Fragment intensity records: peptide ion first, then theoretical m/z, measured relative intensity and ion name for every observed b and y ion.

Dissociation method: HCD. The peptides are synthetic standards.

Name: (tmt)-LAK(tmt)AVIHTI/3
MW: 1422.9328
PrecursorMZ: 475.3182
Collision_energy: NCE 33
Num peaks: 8
233.1496 12 y2+
370.2085 4 y3+
386.2783 2 b3++
421.7968 11 b4++
471.3311 61 b5++
527.8730 100 b6++
596.4025 12 b7++
1054.7389 1 b6+

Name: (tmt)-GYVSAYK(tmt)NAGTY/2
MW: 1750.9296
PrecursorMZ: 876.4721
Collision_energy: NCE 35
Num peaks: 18
182.0812 7 y1+
283.1288 4 y2+
287.1917 70 b1+
450.2550 100 b2+
549.3234 65 b3+
614.3605 36 b7++
636.3555 54 b4+
671.3820 61 b8++
706.9006 25 b9++
707.3926 90 b5+
735.4113 35 b10++
785.9351 13 b11++
870.4559 34 b6+
882.4882 25 y6+
1045.5516 16 y7+
1116.5887 9 y8+
1203.6207 18 y9+
1302.6891 5 y10+

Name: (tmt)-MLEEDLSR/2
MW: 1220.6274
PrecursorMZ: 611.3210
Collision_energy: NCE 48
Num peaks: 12
175.1190 100 y1+
262.1510 18 y2+
361.2107 68 b1+
375.2350 76 y3+
474.2948 33 b2+
490.2620 12 y4+
603.3373 35 b3+
619.3046 9 y5+
732.3799 14 b4+
748.3472 3 y6+
847.4069 39 b5+
861.4312 4 y7+

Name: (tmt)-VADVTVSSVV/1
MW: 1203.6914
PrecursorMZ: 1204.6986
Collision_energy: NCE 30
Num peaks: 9
329.2386 24 b1+
400.2757 17 b2+
515.3027 100 b3+
614.3711 52 b4+
715.4188 73 b5+
814.4872 54 b6+
901.5192 37 b7+
988.5513 26 b8+
1087.6196 16 b9+

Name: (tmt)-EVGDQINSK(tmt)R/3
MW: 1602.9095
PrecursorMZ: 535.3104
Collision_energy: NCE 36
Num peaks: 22
175.1190 24 y1+
266.6920 4 y2++
310.2081 11 y3++
359.2128 22 b1+
367.2296 2 y4++
423.7716 3 y5++
458.2812 15 b2+
487.8009 95 y6++
545.3143 3 y7++
573.8251 11 y8++
619.4089 4 y3+
623.3593 34 y9++
630.3297 100 b4+
733.4518 5 y4+
758.3882 50 b5+
846.5359 2 y5+
871.4723 7 b6+
974.5944 2 y6+
985.5152 4 b7+
1089.6213 7 y7+
1146.6428 5 y8+
1245.7113 3 y9+

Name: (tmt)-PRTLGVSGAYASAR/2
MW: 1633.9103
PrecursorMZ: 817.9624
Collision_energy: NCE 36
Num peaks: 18
175.1190 100 y1+
246.1561 17 y2+
333.1881 9 y3+
404.2252 8 y4+
483.3241 15 b2+
499.3032 18 b8++
534.8218 47 b9++
616.3535 49 b10++
651.8720 49 b11++
695.3880 22 b12++
730.9066 16 b13++
782.3792 9 y8+
938.4690 17 y10+
1068.6364 19 b9+
1152.6007 16 y12+
1231.6996 8 b10+
1389.7688 9 b12+
1460.8059 10 b13+

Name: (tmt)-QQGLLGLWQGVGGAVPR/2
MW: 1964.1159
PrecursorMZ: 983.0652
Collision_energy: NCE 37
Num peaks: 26
175.1190 96 y1+
272.1717 62 y2+
358.2288 100 b1+
371.2401 9 y3+
486.2874 44 b2+
499.2987 8 y5+
543.3088 58 b3+
556.3202 25 y6+
655.3886 21 y7+
656.3929 98 b4+
712.4100 35 y8+
769.4769 57 b5+
826.4984 66 b6+
840.4686 23 y9+
939.5825 73 b7+
1026.5480 44 y10+
1125.6617 27 b8+
1139.6320 13 y11+
1196.6534 79 y12+
1253.7203 18 b9+
1309.7375 54 y13+
1310.7418 25 b10+
1422.8217 14 y14+
1479.8430 51 y15+
1594.8903 10 b14+
1607.9016 48 y16+

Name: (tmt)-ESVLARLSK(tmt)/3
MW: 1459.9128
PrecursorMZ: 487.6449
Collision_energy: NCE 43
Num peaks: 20
359.2128 34 b1+
366.7501 4 y4++
376.2757 43 y1+
402.2687 6 y5++
443.2714 29 b6++
446.2448 74 b2+
458.8107 6 y6++
463.3078 95 y2+
499.8134 2 b7++
508.3449 6 y7++
543.3295 8 b8++
545.3132 100 b3+
551.8609 29 y8++
576.3918 50 y3+
658.3973 55 b4+
729.4344 16 b5+
803.5300 2 y5+
916.6141 2 y6+
1085.6516 2 b8+
1102.7146 1 y8+

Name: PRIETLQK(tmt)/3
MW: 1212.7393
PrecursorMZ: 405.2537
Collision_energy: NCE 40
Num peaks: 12
127.5842 1 b2++
184.1263 2 b3++
248.6475 9 b4++
254.1611 68 b2+
299.1714 3 b5++
367.2452 10 b3+
376.2757 100 y1+
496.2878 61 b4+
504.3343 54 y2+
597.3355 26 b5+
617.4184 3 y3+
710.4196 2 b6+

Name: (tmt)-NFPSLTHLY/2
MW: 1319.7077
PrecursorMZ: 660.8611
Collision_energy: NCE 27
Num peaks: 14
182.0812 1 y1+
295.1652 7 y2+
344.2131 2 b1+
432.2242 14 y3+
491.2816 8 b2+
513.7822 100 b7++
533.2719 5 y4+
570.3242 77 b8++
646.3559 1 y5+
675.3663 6 b4+
788.4504 15 b5+
830.4407 2 y7+
889.4981 63 b6+
1026.5570 6 b7+

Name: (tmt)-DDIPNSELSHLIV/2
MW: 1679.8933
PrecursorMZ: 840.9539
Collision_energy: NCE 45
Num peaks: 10
231.1703 2 y2+
345.1971 14 b1+
460.2241 100 b2+
573.3082 62 b3+
670.3609 3 b4+
784.4039 10 b5+
871.4359 5 b6+
1000.4785 15 b7+
1113.5625 3 b8+
1200.5946 2 b9+

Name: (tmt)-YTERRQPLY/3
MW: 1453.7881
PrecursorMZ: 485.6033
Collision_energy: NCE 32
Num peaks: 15
182.0812 50 y1+
295.1652 9 y2+
390.2161 9 b4++
392.2180 18 y3+
393.2336 18 b1+
416.7430 100 y6++
468.2667 82 b5++
481.2643 9 y7++
494.2812 18 b2+
531.7881 14 y8++
532.2960 23 b6++
580.8223 5 b7++
623.3238 45 b3+
637.3644 5 b8++
676.3777 9 y5+

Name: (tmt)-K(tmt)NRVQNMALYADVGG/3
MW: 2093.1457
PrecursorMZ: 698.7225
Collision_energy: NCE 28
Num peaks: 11
133.0608 4 y2+
232.1292 6 y3+
347.1561 1 y4+
599.8747 1 b6++
665.3949 2 b7++
700.9135 17 b8++
757.4555 39 b9++
838.9872 21 b10++
874.5057 11 b11++
932.0192 100 b12++
981.5534 4 b13++